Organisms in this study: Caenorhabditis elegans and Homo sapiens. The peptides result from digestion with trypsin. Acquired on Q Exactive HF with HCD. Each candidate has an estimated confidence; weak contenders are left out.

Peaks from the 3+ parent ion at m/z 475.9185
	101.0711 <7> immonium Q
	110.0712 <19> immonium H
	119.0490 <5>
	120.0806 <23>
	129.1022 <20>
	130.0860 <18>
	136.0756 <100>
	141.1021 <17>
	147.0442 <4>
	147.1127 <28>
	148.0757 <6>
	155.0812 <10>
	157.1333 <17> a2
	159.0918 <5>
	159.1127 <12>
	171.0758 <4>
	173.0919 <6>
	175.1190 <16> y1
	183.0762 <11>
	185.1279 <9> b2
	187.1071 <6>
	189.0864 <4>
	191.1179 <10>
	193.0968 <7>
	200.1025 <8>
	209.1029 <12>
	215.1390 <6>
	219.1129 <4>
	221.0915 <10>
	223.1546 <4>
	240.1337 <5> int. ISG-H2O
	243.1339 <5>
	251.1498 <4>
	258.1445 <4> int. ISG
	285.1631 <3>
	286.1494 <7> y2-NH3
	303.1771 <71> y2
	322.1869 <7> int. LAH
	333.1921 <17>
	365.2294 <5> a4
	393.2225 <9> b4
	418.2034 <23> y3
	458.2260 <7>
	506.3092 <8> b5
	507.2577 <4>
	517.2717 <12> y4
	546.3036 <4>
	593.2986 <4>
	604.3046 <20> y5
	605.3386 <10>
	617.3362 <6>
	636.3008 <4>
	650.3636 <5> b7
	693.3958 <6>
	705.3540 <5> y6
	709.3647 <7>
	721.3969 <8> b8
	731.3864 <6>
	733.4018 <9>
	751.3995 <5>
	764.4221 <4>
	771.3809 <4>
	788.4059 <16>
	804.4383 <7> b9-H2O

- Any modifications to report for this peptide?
  No, there is none to report.

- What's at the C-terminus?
  Arginine [R].

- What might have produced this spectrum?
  {"ALAHISGATSVDQR": "99%"}

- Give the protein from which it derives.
  Nucleolar RNA helicase 2 (DDX21, Q9NR30, Homo sapiens), residues 614 to 627.

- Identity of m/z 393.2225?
  m/z 393.2225 is labelled b4, which refers to the first 4 residues (ALAH), charge 1+.

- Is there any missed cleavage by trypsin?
  No.